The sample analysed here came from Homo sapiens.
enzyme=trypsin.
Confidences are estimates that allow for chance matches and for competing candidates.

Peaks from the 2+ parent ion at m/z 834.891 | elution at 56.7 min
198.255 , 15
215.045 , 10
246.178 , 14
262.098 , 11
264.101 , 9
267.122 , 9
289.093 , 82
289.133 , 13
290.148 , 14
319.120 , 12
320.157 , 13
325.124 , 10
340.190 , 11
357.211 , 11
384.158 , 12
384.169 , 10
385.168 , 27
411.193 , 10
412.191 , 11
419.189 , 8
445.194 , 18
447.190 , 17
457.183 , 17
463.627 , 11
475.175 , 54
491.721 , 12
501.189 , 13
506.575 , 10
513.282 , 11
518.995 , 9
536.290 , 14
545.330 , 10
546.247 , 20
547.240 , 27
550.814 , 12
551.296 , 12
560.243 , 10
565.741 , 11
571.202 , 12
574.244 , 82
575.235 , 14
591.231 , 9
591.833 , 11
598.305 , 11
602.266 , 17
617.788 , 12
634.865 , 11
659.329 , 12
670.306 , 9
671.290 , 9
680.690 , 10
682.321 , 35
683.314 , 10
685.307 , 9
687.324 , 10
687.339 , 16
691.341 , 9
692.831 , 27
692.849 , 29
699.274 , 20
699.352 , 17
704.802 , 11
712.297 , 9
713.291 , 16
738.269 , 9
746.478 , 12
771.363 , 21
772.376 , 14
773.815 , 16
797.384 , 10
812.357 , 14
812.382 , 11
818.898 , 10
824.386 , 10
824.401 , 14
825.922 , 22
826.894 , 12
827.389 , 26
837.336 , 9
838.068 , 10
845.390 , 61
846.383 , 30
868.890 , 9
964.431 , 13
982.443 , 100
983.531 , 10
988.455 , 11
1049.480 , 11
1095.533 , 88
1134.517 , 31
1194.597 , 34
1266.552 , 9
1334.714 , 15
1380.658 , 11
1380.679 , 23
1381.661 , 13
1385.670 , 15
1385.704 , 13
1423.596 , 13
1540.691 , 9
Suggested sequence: [Carbamidomethyl]-AC[Carbamidomethyl]WVLHYFC[Carbamidomethyl]EVK
Probability: 90%
Mods: carbamidomethylation on the N-terminus, carbamidomethylation on C2 and carbamidomethylation on C9
Formula: C77H109N19O19S2
Theoretical neutral mass: 1667.7589 Da
Matched intensity: 43%
Backbone bonds with an ion: 9 of 11
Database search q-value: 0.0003
Protein's organism: Homo sapiens
Precursor neutral mass: 1667.767 Da
Assignments: 982.443: y_7, 1095.533: y_8, 289.093: b_2, 574.244: b_4, 845.390: y_6, 475.175: b_3, 682.321: y_5, 1194.597: y_9, 1134.517: b_8, 827.389: y_6-H2O, 1380.679: y_10, 546.247: a_4, 246.178: y_2, 1423.596: b_10, 964.431: y_7-H2O, 491.721: y_7^2, 659.329: a_5, 357.211: y_3-H2O, 513.282: VLHY internal, 824.386: b_6, 687.324: b_5, 1540.691: y_11, 712.297: b_10^2